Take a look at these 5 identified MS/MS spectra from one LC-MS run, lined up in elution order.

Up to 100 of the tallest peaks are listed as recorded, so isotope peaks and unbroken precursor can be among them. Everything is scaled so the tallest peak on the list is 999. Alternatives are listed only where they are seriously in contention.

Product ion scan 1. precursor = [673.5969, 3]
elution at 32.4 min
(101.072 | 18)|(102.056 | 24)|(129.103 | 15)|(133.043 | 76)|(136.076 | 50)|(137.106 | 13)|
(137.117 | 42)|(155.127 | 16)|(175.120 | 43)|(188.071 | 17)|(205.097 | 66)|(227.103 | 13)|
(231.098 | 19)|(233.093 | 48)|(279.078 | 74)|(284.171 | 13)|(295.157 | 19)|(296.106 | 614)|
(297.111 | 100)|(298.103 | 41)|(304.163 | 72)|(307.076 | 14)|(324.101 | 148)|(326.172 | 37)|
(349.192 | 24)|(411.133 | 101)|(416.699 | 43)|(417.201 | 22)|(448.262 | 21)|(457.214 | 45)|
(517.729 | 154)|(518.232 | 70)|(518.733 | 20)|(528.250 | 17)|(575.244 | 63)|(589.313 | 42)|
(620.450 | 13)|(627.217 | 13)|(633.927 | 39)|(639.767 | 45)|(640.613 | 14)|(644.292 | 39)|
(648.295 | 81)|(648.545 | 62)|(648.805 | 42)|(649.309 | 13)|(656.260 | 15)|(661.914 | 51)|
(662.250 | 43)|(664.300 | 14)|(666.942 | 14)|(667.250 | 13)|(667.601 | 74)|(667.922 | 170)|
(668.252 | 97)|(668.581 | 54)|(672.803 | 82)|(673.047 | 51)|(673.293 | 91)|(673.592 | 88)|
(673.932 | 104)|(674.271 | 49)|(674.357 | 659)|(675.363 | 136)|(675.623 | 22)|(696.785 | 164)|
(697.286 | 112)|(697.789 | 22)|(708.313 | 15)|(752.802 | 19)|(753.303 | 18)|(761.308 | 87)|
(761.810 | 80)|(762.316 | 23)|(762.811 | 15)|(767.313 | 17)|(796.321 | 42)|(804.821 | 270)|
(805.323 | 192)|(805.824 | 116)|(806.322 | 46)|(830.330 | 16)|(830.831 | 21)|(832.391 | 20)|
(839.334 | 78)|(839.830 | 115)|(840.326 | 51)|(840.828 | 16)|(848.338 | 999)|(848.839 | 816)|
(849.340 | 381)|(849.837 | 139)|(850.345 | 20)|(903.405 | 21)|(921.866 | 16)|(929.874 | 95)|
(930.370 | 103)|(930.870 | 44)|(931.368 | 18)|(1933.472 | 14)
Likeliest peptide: C(+57.02)YSSENEDSDQDREER
How sure: confident
Modified residues: carbamidomethylation on C1 | Error: +6.6 ppm | Matched intensity: 75% | Protein: Ragulator complex protein LAMTOR1 (LAMTOR1, Q6IAA8)
Explained peaks: y(1)+ at 175.120, y(2)+ at 304.163, y(4)+ at 589.313, y(4)++ at 295.157, y(6)+ at 832.391, y(6)++ at 416.699, y(8)++ at 517.729, y(9)++ at 575.244, y(10)++ at 639.767, y(11)++ at 696.785, y(12)++ at 761.308, y(13)++ at 804.821, y(14)++ at 848.338, y(15)++ at 929.874, b(2)+ at 324.101, b(3)+ at 411.133, b(5)+ at 627.217, y(12)-NH3++ at 752.802, y(13)-NH3++ at 796.321, y(14)-H2O++ at 839.334, y(14)-NH3++ at 839.830, a(1)+ at 133.043, a(2)+ at 296.106, precursor-H2O+++ at 667.601, precursor-NH3+++ at 667.922, precursor+++ at 673.592, imm(Q) at 101.072, imm(E) at 102.056, imm(Y) at 136.076, a(2)+ M+1 at 297.111, y(6)++ M+1 at 417.201, y(8)++ M+1 at 518.232, y(8)++ M+2 at 518.733, precursor-NH3+++ M+1 at 668.252, precursor-NH3+++ M+2 at 668.581, precursor+++ M+1 at 673.932, precursor+++ M+2 at 674.271, y(11)++ M+1 at 697.286, y(11)++ M+2 at 697.789, y(12)-NH3++ M+1 at 753.303, y(12)++ M+1 at 761.810, y(12)++ M+2 at 762.316, y(12)++ M+3 at 762.811, y(13)++ M+1 at 805.323, y(13)++ M+2 at 805.824, y(13)++ M+3 at 806.322, y(14)-NH3++ M+1 at 840.326, y(14)-NH3++ M+2 at 840.828, y(14)++ M+1 at 848.839, y(14)++ M+2 at 849.340, y(14)++ M+3 at 849.837, y(15)++ M+1 at 930.370, y(15)++ M+2 at 930.870, y(15)++ M+3 at 931.368

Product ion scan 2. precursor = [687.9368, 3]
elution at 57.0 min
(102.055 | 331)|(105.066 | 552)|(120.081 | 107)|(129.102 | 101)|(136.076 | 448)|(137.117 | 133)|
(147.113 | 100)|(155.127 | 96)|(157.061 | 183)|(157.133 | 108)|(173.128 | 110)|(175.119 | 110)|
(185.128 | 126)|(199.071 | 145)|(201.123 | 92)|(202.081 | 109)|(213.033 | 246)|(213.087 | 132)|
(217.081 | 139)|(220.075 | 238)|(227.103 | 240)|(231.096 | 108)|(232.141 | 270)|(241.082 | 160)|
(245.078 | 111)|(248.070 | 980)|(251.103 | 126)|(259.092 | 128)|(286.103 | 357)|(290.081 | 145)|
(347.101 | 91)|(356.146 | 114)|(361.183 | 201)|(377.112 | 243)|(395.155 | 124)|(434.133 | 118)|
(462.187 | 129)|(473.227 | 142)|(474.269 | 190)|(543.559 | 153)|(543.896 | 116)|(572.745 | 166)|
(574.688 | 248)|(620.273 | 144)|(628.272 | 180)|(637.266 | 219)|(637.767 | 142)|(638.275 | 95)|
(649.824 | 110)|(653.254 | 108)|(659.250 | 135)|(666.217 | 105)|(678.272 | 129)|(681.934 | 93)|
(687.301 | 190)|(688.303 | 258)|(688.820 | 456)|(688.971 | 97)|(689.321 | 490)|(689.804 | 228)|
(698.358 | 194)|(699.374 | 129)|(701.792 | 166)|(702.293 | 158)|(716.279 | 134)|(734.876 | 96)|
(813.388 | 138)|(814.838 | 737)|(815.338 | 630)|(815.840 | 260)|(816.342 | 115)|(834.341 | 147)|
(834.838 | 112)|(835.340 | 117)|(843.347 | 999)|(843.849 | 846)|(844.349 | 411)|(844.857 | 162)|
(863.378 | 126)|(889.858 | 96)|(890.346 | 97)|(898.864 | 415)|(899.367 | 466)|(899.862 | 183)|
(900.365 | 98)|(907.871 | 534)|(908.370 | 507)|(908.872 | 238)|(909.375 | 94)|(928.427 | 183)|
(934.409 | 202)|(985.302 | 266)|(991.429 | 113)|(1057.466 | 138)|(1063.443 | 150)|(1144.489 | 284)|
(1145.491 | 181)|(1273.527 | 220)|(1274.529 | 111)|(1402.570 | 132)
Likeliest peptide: SC(+57.02)EGPEEESEDDSHLEGR
How sure: confident
Modified residues: carbamidomethylation on C2 | Error: +1.0 ppm | Matched intensity: 62% | Protein: Alpha-ketoglutarate-dependent dioxygenase FTO (FTO, Q9C0B1)
Explained peaks: y(1)+ at 175.119, y(2)+ at 232.141, y(3)+ at 361.183, y(4)+ at 474.269, y(6)+ at 698.358, y(7)+ at 813.388, y(9)+ at 1057.466, y(10)+ at 1144.489, y(10)++ at 572.745, y(11)+ at 1273.527, y(11)++ at 637.266, y(12)+ at 1402.570, y(12)++ at 701.792, y(14)++ at 814.838, y(15)++ at 843.347, y(16)++ at 907.871, b(2)+ at 248.070, b(3)+ at 377.112, b(4)+ at 434.133, y(15)-H2O++ at 834.341, y(16)-H2O++ at 898.864, a(2)+ at 220.075, precursor-H2O+++ at 681.934, int ES-H2O at 199.071, int ES at 217.081, int PE at 227.103, int EE-CO at 231.096, int EE-H2O at 241.082, int ED at 245.078, int EE at 259.092, int C(+57.02)E at 290.081, int C(+57.02)EG at 347.101, int PEE at 356.146, imm(E) at 102.055, y(11)++ M+1 at 637.767, y(12)++ M+1 at 702.293, y(14)++ M+1 at 815.338, y(14)++ M+2 at 815.840, y(14)++ M+3 at 816.342, y(15)-H2O++ M+1 at 834.838, y(15)-H2O++ M+2 at 835.340, y(15)++ M+1 at 843.849, y(15)++ M+2 at 844.349, y(15)++ M+3 at 844.857, y(16)-H2O++ M+1 at 899.367, y(16)-H2O++ M+2 at 899.862, y(16)-H2O++ M+3 at 900.365, y(16)++ M+1 at 908.370, y(16)++ M+2 at 908.872, y(16)++ M+3 at 909.375, y(10)+ M+1 at 1145.491, y(11)+ M+1 at 1274.529

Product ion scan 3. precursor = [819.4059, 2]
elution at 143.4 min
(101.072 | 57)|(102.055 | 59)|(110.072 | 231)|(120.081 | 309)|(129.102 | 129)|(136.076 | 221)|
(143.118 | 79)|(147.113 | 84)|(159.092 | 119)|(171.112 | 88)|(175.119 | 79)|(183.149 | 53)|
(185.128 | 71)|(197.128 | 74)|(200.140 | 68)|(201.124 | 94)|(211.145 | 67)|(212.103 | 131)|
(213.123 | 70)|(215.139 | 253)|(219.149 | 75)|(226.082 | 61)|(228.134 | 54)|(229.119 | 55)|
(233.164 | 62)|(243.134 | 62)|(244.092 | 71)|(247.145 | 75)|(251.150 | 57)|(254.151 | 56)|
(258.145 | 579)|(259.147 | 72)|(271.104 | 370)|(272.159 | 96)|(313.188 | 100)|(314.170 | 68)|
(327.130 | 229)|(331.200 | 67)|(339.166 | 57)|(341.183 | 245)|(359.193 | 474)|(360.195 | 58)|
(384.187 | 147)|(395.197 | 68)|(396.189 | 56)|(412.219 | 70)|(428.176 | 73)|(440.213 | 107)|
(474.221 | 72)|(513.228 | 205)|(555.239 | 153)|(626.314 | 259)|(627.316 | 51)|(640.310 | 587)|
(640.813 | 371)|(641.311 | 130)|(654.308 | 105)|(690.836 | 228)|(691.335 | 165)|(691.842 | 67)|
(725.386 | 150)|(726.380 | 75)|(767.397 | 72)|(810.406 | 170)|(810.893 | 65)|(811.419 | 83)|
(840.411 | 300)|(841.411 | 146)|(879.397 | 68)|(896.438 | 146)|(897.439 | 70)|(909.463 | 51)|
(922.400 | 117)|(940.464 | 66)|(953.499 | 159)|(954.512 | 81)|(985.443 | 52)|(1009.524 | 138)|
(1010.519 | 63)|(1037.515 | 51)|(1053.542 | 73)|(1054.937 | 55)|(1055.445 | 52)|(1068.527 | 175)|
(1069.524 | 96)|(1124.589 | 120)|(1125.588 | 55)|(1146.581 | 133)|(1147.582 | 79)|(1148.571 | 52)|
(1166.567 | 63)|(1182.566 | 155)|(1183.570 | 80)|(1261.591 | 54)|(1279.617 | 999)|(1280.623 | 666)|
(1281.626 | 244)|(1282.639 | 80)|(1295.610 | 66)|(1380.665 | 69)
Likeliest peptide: SGLTPNDIDVIELHD
How sure: confident
Modified residues: none | Error: +1.7 ppm | Matched intensity: 70% | Protein: Sterol carrier protein 2 (SCP2, P22307)
Explained peaks: y(2)+ at 271.104, y(3)+ at 384.187, y(4)+ at 513.228, y(5)+ at 626.314, y(6)+ at 725.386, y(7)+ at 840.411, y(8)+ at 953.499, y(9)+ at 1068.527, y(10)+ at 1182.566, y(11)+ at 1279.617, y(11)++ at 640.310, y(12)+ at 1380.665, y(12)++ at 690.836, b(3)+ at 258.145, b(4)+ at 359.193, b(4)-H2O+ at 341.183, a(4)+ at 331.200, precursor-H2O++ at 810.406, precursor-NH3++ at 810.893, int GL-CO at 143.118, int GL at 171.112, int LT-H2O at 197.128, int DI-CO at 201.124, int PN at 212.103, int LT at 215.139, int DI at 229.119, int IE at 243.134, int LH at 251.150, int GLT-H2O at 254.151, int GLT at 272.159, int PND at 327.130, int TPND at 428.176, int PNDI at 440.213, int PNDID at 555.239, int PNDIDV at 654.308, imm(E) at 102.055, imm(H) at 110.072, b(3)+ M+1 at 259.147, b(4)+ M+1 at 360.195, y(5)+ M+1 at 627.316, y(11)++ M+1 at 640.813, y(11)++ M+2 at 641.311, y(12)++ M+1 at 691.335, y(12)++ M+2 at 691.842, y(7)+ M+1 at 841.411, y(9)+ M+1 at 1069.524, y(10)+ M+1 at 1183.570, y(11)+ M+1 at 1280.623, y(11)+ M+2 at 1281.626, y(11)+ M+3 at 1282.639

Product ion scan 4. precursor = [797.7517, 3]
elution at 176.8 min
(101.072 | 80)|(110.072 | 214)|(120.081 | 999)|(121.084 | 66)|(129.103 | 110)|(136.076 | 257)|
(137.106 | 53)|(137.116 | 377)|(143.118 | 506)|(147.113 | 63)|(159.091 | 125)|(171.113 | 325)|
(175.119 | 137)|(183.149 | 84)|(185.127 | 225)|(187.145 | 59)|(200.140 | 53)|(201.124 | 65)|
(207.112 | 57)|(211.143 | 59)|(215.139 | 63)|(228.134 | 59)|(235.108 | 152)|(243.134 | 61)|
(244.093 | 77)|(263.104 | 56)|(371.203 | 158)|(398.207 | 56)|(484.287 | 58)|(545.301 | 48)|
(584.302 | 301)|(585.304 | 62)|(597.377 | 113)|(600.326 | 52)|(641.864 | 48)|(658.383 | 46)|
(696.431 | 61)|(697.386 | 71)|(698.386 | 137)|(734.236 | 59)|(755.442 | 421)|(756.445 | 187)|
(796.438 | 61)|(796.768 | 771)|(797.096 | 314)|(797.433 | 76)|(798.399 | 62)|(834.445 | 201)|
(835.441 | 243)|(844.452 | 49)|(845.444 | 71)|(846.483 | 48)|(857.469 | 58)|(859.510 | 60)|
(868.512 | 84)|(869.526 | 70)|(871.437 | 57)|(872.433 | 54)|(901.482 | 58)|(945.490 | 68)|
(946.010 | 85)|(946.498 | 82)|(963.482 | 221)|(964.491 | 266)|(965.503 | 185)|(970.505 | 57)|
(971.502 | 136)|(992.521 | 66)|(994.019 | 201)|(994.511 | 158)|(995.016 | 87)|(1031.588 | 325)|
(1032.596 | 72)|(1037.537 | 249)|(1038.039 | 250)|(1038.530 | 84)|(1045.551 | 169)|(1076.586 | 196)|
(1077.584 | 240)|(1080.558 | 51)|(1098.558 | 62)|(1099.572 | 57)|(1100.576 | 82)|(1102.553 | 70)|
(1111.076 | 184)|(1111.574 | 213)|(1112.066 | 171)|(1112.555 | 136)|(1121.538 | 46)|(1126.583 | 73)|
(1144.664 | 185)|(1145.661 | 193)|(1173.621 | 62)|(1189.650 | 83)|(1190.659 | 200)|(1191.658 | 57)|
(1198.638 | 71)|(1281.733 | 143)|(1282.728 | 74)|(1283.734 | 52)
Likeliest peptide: AVFSGELDQYHLYLPLIQER
How sure: confident
Modified residues: none | Error: +2.6 ppm | Matched intensity: 47% | Protein: Protein DOP1B (DOP1B, Q9Y3R5)
Explained peaks: y(1)+ at 175.119, y(4)+ at 545.301, y(5)+ at 658.383, y(6)+ at 755.442, y(7)+ at 868.512, y(8)+ at 1031.588, y(9)+ at 1144.664, y(10)+ at 1281.733, y(13)++ at 844.452, y(16)++ at 994.019, y(17)++ at 1037.537, y(18)++ at 1111.076, b(2)+ at 171.113, y(13)-H2O++ at 835.441, y(18)-NH3++ at 1102.553, b(17)-H2O++ at 971.502, a(2)+ at 143.118, int LP-CO at 183.149, int FS-CO at 207.112, int LP at 211.143, int EL-CO at 215.139, int FS at 235.108, int EL at 243.134, int DQ at 244.093, imm(Q) at 101.072, imm(H) at 110.072, imm(F) at 120.081, imm(Y) at 136.076, imm(F) M+1 at 121.084, y(6)+ M+1 at 756.445, y(8)+ M+1 at 1032.596, y(17)++ M+1 at 1038.039, y(18)++ M+1 at 1111.574, y(9)+ M+1 at 1145.661, y(10)+ M+1 at 1282.728, y(10)+ M+2 at 1283.734

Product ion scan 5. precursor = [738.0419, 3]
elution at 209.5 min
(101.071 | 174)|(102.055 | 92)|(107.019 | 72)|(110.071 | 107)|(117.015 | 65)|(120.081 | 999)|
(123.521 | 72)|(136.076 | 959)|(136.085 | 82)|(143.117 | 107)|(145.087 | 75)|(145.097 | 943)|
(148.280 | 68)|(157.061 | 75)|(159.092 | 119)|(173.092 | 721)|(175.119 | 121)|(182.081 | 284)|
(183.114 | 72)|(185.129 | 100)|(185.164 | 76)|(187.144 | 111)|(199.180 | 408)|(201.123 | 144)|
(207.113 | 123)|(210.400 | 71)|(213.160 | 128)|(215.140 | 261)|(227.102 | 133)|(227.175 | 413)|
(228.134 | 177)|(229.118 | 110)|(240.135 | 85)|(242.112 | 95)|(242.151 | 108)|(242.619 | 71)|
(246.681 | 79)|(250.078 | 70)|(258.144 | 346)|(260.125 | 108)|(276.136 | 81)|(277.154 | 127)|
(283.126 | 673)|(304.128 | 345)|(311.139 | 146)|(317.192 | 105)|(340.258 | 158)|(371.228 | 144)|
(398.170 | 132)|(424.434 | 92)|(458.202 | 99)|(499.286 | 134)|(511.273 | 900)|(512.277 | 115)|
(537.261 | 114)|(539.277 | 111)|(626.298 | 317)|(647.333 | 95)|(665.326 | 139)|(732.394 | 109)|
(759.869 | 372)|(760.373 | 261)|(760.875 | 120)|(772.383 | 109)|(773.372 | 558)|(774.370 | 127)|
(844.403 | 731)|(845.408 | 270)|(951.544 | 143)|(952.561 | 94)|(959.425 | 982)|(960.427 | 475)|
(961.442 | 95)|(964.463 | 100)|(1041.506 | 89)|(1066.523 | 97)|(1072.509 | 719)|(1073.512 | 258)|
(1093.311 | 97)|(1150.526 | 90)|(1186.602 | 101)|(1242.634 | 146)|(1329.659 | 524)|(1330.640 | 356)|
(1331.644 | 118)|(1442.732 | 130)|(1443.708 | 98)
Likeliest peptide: TASSFYLLSGLLDAFDGHAAR
How sure: confident
Modified residues: none | Error: +3.5 ppm | Matched intensity: 64% | Protein: CDP-diacylglycerol--inositol 3-phosphatidyltransferase (CDIPT, O14735)
Explained peaks: y(1)+ at 175.119, y(3)+ at 317.192, y(5)+ at 511.273, y(6)+ at 626.298, y(7)+ at 773.372, y(8)+ at 844.403, y(9)+ at 959.425, y(10)+ at 1072.509, y(12)+ at 1242.634, y(13)+ at 1329.659, y(13)++ at 665.326, y(14)+ at 1442.732, b(2)+ at 173.092, b(3)+ at 260.125, b(3)-H2O+ at 242.112, a(2)+ at 145.097, int LS-H2O at 183.114, int LL-CO at 199.180, int LS at 201.123, int LL at 227.175, int LD at 229.118, int LSG-H2O at 240.135, int LSG at 258.144, int YL at 277.154, int FY at 311.139, int LLSG at 371.228, int SFY at 398.170, imm(H) at 110.071, imm(F) at 120.081, imm(Y) at 136.076, y(5)+ M+1 at 512.277, y(7)+ M+1 at 774.370, y(8)+ M+1 at 845.408, y(9)+ M+1 at 960.427, y(10)+ M+1 at 1073.512

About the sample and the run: Origin (species): Homo sapiens. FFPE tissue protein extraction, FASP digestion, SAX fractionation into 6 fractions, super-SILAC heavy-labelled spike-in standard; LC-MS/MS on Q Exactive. Conditions of this sample: material: prostate tissue, FFPE radical prostatectomy; extract: whole cell protein extract, FASP digest; method: super-SILAC spike-in, SAX fractionation, Q Exactive. Precursors were fragmented using HCD.